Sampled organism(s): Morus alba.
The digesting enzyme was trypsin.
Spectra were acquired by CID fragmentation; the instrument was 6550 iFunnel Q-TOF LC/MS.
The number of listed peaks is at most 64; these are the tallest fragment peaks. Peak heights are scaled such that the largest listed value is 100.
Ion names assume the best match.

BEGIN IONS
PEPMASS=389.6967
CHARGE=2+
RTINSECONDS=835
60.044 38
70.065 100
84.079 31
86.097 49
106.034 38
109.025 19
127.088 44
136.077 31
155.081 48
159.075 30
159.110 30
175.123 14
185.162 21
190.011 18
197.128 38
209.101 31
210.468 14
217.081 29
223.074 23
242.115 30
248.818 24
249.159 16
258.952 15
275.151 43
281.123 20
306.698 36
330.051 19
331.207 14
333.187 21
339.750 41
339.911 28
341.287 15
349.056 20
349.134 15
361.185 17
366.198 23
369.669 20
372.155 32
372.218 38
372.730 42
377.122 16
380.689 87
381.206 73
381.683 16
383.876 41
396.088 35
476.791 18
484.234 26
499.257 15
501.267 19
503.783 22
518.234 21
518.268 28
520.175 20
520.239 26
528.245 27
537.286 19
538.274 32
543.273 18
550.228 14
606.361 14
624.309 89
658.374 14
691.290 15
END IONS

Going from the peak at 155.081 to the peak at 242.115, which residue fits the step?
Gap: 87.034 | Match: serine (S) | Residue mass: 87.032

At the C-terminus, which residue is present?
R, that is, arginine.

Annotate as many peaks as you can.
60.044 = immonium S, 70.065 = immonium P, 127.088 = a2, 155.081 = b2, 242.115 = b3, 281.123 = b4-H2O, 333.187 = y3, 361.185 = y7++, 380.689 = parent-H2O++, 624.309 = y6

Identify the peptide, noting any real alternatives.
GPSGFSAR
Estimated probability: 90%
Not ruled out: none in contention

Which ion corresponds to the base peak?
Peak at m/z 70.065, assigned immonium P: the immonium ion of proline.